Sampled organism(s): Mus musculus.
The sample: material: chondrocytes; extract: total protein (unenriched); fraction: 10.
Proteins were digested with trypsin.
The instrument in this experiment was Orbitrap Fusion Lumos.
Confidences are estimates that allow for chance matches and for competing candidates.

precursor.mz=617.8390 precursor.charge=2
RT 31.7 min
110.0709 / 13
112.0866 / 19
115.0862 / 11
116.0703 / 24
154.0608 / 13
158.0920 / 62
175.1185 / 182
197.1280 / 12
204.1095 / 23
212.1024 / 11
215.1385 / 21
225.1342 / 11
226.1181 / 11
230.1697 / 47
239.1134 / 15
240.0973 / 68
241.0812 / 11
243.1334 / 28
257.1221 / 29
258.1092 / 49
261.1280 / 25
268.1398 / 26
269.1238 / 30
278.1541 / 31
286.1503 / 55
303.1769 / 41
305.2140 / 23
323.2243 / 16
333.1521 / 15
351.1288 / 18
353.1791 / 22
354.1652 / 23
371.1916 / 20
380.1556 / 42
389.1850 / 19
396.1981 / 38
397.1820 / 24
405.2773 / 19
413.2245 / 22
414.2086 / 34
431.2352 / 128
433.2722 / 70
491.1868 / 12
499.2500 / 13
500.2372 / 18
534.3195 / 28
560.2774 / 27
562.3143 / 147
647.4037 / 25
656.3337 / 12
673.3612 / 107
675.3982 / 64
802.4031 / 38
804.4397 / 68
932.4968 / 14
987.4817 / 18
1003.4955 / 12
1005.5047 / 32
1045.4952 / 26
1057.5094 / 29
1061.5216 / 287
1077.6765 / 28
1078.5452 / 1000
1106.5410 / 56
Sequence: [TMTpro]-QELEQQR
How sure: 0.99
Runners-up: none in contention
Modified residues: a TMTpro tag on the N-terminus | Elemental formula: C45[13C]7H88N14[15N]2O18 | Calculated monoisotopic mass: 1233.6638 Da | Mass error: -0.3 ppm | Share of listed intensity explained: 36% | Backbone bonds with an ion: 6 of 6 | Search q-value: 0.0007
Interpreted peaks: 112.0866 is Imm-R-NH3, 158.0920 is y1-NH3, 175.1185 is y1, 286.1503 is y2-NH3, 303.1769 is y2, 305.2140 is tag ion, 353.1791 is int LEQ-H2O, 371.1916 is int LEQ, 405.2773 is a1, 413.2245 is y3-H2O, 414.2086 is y3-NH3, 431.2352 is y3, 433.2722 is b1, 499.2500 is int LEQQ, 500.2372 is int ELEQ, 534.3195 is a2, 560.2774 is y4, 562.3143 is b2, 647.4037 is a3, 656.3337 is y5-NH3, 673.3612 is y5, 675.3982 is b3, 802.4031 is y6, 804.4397 is b4, 932.4968 is b5